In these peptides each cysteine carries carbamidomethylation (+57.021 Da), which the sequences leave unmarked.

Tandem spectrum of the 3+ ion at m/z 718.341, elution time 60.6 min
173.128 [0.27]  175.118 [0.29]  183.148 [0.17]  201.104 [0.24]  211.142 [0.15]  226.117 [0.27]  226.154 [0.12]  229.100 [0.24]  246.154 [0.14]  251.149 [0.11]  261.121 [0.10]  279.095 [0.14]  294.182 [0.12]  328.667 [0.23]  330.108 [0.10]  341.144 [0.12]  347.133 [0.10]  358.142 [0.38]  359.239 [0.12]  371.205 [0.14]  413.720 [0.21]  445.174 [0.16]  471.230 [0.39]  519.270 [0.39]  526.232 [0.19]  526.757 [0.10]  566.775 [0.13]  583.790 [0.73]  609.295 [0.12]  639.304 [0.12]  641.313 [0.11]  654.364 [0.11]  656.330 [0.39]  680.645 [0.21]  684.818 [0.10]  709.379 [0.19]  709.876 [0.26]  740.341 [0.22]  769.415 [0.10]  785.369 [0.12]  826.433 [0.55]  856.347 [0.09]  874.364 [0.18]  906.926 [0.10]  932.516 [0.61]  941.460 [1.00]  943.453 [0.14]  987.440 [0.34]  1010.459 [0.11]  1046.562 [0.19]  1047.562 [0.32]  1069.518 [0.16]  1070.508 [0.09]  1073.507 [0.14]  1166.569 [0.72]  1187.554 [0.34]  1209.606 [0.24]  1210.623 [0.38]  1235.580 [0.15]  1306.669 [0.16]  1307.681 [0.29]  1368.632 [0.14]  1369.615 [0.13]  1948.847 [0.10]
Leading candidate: IPMESVQSDPQN[Deamidated]GIHCIAR (99%)
Modifications: deamidation on N12 | Monoisotopic mass: 2152.0041 Da | Share of listed intensity explained: 58% | Backbone bonds with an ion: 14 of 18 | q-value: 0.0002 | Source protein: Electrogenic sodium bicarbonate cotransporter 4 (SLC4A5, Q9BY07) | Species: Homo sapiens | Neutral mass: 2152.001 Da | Order not shown by the fragments: M3-E4, S5-Q7, S8-D9
Ion assignments: y1 at 175.118 | a2 at 183.148 | int. PM-28 at 201.104 | b2 at 211.142 | int. PQ at 226.117 | int. PM at 229.100 | y2 at 246.154 | int. IH at 251.149 | y5^2 at 328.667 | int. DPQ at 341.144 | int. PME at 358.142 | y3 at 359.239 | y7^2 at 413.720 | int. PMES at 445.174 | b4 at 471.230 | y4 at 519.270 | y9-17^2 at 526.757 | y10^2 at 583.790 | y5-17 at 639.304 | y5 at 656.330 | y18^3 at 680.645 | y12^2 at 684.818 | y13-17^2 at 740.341 | y6 at 769.415 | y7 at 826.433 | y8 at 941.460 | b9 at 987.440 | y9 at 1069.518 | y10 at 1166.569 | y12 at 1368.632

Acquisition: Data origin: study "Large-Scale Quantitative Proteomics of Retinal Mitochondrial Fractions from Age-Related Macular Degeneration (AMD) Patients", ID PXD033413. The sample is from Homo sapiens. Enzyme used for proteolysis: trypsin. Instrument for these spectra: Orbitrap Fusion Lumos.